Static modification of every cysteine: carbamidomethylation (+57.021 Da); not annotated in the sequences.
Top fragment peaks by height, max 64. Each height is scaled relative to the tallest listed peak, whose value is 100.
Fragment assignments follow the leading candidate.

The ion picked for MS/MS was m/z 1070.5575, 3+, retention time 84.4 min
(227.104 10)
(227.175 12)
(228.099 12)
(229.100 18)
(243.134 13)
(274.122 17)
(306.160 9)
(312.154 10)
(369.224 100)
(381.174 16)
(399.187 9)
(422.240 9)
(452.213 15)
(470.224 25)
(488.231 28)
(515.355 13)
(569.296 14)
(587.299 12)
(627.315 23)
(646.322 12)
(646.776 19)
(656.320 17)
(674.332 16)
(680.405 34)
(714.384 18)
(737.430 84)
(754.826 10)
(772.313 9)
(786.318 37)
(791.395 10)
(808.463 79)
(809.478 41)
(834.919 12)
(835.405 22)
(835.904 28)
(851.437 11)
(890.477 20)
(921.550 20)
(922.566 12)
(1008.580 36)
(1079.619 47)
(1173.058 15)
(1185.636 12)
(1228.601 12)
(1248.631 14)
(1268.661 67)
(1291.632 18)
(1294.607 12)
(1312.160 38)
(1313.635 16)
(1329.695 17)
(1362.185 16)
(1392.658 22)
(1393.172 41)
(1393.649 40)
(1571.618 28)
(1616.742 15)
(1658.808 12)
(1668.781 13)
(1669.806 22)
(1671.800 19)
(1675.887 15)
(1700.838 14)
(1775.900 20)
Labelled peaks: 369.224: y3; 737.430: y7; 808.463: y8; 1268.661: y24++; 1079.619: y11; 1312.160: y25++; 1008.580: y10; 680.405: y6; 488.231: b5; 470.224: b5-H2O; 1775.900: y17; 921.550: y9; 656.320: b7-H2O; 1329.695: y13; 674.332: b7; 569.296: b6-H2O; 243.134: b2; 587.299: b6; 312.154: b3-H2O; 399.187: b4-H2O; 422.240: internal PPNL
Possible identities:
1. ELSSAVSPPNLHSDTPTFSYASLAGPTIPPR	0.90
Chemical formula: C143H221N37O47
Monoisotopic mass: 3208.6041 Da
Error: +14.5 ppm
Intensity explained: 48%
Backbone bonds with an ion: 13 of 30
From protein: Microtubule-associated protein 1A (Map1a, Q9QYR6)
Location: 1987-2017
Measured neutral mass: 3208.651 Da
Order not shown by the fragments: E1-L2, S3-A5, P8-D14, T15-F18, S19-Y20, P26-I28, P29-R31

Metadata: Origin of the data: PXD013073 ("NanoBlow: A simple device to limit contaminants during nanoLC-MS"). This sample is of Mus musculus origin. Experimental condition: material: brain tryptic digest; dose: 100 ng peptide injected. The sample was digested using trypsin. Which instrument and fragmentation? Q Exactive and HCD.